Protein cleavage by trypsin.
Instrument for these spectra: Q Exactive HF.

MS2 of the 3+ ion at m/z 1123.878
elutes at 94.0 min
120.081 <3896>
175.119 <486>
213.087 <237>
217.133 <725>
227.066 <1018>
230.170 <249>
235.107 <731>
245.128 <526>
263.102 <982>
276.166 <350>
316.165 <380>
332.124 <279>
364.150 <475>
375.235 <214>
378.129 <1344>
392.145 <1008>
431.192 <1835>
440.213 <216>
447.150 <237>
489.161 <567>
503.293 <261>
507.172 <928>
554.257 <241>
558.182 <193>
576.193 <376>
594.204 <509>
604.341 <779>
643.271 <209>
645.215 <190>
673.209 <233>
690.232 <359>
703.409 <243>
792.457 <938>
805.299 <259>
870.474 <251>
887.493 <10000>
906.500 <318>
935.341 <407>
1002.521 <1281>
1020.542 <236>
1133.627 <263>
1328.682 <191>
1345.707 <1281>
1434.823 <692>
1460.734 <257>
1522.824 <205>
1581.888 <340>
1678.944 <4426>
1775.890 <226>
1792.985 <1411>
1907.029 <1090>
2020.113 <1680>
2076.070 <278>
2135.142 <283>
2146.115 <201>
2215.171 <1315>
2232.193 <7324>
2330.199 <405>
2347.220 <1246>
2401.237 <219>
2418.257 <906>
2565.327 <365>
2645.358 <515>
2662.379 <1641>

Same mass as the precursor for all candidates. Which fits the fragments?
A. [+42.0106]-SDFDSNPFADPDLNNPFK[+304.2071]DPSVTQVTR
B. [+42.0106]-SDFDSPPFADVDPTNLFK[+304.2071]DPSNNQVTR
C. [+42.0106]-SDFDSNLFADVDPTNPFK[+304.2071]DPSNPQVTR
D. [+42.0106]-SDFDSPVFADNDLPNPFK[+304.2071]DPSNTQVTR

A.

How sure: 99%
Labelled peaks:
887.493: y(8)
2232.193: y(17)
1678.944: y(12)
120.081: immonium F
431.192: internal PFAD
2020.113: y(15)
2662.379: y(21)
1792.985: y(13)
378.129: internal DFD
2215.171: y(17)-NH3
1002.521: y(9)
2347.220: y(18)
1907.029: y(14)
227.066: b(2)-H2O
392.145: b(3)
263.102: internal DF
792.457: internal PFK[+304.2071]D
507.172: b(4)
2418.257: y(19)
604.341: y(5)
235.107: internal DF-CO
217.133: internal PF-CO
1434.823: y(10)
489.161: b(4)-H2O
245.128: internal PF
2645.358: y(21)-NH3
594.204: b(5)
175.119: y(1)
364.150: a(3)
935.341: b(8)-NH3
2330.199: y(18)-NH3
316.165: internal PFA
576.193: b(5)-H2O
2565.327: y(20)
690.232: b(6)-H2O
276.166: y(2)
1581.888: y(11)
2135.142: y(16)
503.293: y(4)
805.299: b(7)
870.474: y(8)-NH3
703.409: y(6)
554.257: internal PDLNN
213.087: internal DP
2401.237: y(19)-NH3
440.213: internal PDLN
375.235: y(3)
643.271: internal PFADPD